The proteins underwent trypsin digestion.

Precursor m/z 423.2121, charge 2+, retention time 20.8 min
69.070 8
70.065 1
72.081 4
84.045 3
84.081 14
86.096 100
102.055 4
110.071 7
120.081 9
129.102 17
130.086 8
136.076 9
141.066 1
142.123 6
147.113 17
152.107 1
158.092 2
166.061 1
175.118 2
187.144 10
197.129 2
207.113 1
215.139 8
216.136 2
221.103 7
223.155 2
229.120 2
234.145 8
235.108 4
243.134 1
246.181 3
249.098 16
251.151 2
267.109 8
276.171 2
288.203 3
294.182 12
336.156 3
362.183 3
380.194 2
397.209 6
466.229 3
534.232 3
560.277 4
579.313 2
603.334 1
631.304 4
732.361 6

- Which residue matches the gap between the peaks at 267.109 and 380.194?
  Peak-to-peak difference 113.085; matches leucine or isoleucine (L/I), residue mass 113.084.

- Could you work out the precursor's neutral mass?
  In daltons, 844.410, from (m/z − 1.00728) × 2.

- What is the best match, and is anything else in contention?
  EHLGDFK, probability 95%

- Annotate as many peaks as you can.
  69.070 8 unassigned
70.065 1 unassigned
72.081 4 unassigned
84.045 3 immonium E-H2O
84.081 14 immonium K-NH3
86.096 100 immonium L/I
102.055 4 a1
110.071 7 immonium H
120.081 9 immonium F
129.102 17 y1-H2O
130.086 8 y1-NH3
136.076 9 unassigned
141.066 1 unassigned
142.123 6 unassigned
147.113 17 y1
152.107 1 unassigned
158.092 2 unassigned
166.061 1 unassigned
175.118 2 unassigned
187.144 10 unassigned
197.129 2 unassigned
207.113 1 unassigned
215.139 8 unassigned
216.136 2 unassigned
221.103 7 unassigned
223.155 2 internal HL-CO
229.120 2 unassigned
234.145 8 unassigned
235.108 4 unassigned
243.134 1 unassigned
246.181 3 unassigned
249.098 16 b2-H2O
251.151 2 internal HL
267.109 8 b2
276.171 2 y2-H2O
288.203 3 unassigned
294.182 12 y2
336.156 3 unassigned
362.183 3 b3-H2O
380.194 2 b3
397.209 6 unassigned
466.229 3 y4
534.232 3 b5-H2O
560.277 4 unassigned
579.313 2 y5
603.334 1 unassigned
631.304 4 unassigned
732.361 6 unassigned

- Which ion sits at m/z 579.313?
  At m/z 579.313: y5, corresponding to the last 5 residues (LGDFK), charge 1+.